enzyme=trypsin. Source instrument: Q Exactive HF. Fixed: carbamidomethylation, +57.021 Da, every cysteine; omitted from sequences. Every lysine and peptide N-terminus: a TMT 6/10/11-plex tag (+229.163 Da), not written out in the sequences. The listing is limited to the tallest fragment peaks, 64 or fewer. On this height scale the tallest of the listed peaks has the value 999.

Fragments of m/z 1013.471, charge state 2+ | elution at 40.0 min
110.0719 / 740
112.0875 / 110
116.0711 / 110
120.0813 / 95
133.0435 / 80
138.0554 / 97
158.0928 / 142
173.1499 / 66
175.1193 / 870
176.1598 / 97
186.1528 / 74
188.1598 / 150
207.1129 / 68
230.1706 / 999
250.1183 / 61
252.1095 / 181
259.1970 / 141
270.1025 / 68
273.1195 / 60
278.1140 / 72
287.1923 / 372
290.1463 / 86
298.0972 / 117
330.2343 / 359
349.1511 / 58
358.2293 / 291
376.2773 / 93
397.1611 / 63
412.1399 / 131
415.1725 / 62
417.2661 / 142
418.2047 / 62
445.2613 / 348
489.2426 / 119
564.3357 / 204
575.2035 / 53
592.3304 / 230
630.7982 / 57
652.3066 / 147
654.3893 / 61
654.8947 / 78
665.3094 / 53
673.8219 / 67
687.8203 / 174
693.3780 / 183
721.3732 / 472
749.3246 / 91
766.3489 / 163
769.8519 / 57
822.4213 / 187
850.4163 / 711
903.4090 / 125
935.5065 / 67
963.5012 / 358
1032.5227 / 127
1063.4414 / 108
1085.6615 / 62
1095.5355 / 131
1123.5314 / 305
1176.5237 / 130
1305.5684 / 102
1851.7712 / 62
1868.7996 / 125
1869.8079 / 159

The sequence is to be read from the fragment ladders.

From precursor m/z 1013.471 and charge 2+, the neutral mass comes to 2024.927 Da.

y ladder as read from the C-terminus, with water plus a proton (19.018) as the base:
y1 175.1193: +156.1015 = R
y2 290.1463: +115.0270 = D
y3 418.2047: +128.0584 = Q
y4 489.2426: +71.0379 = A
y5 652.3066: +163.0640 = Y
y6 766.3489: +114.0423 = N
y7 903.4090: +137.0601 = H
y8 1063.4414: +160.0324 = C(+57.02)
y9 1176.5237: +113.0823 = L/I
y10 1305.5684: +129.0447 = E
From the final y ion to the full peptide (MH+): 720.37 = residues not identified by this step

Series: b; read from: N-terminus; start: a proton (1.007):
b1 287.1923: +286.1850 = G with the terminal +229.16
b2 358.2293: +71.0370 = A
b3 445.2613: +87.0320 = S
b4 592.3304: +147.0691 = F
b5 721.3732: +129.0428 = E
b6 850.4163: +129.0431 = E
b7 963.5012: +113.0849 = L/I
b8 1123.5314: +160.0302 = C(+57.02)

GASFEELCHNYAQDR is the matched peptide, and its calculated mass is 2024.921 Da. These steps cannot tell L from I.

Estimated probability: 99%
What each peak is: 175.12 is y1, 290.15 is y2, 418.20 is y3, 489.24 is y4, 652.31 is y5, 766.35 is y6, 903.41 is y7, 1063.44 is y8, 1176.52 is y9, 1305.57 is y10, 287.19 is b1, 358.23 is b2, 445.26 is b3, 592.33 is b4, 721.37 is b5, 850.42 is b6, 963.50 is b7, 1123.53 is b8, 630.80 is b9(2+), 687.82 is b10(2+), 158.09 is y1-NH3, 273.12 is y2-NH3, 749.32 is y6-NH3, 259.20 is a1, 330.23 is a2, 417.27 is a3, 564.34 is a4, 693.38 is a5, 822.42 is a6, 935.51 is a7, 1095.54 is a8, 250.12 is int NY-CO, 252.11 is int HN, 270.10 is int CH-CO, 278.11 is int NY, 298.10 is int CH, 349.15 is int NYA, 412.14 is int CHN, 415.17 is int HNY, 575.20 is int CHNY, 110.07 is Imm-H, 112.09 is Imm-R-NH3, 120.08 is Imm-F, 133.04 is Imm-C(cam), 230.17 is tag ion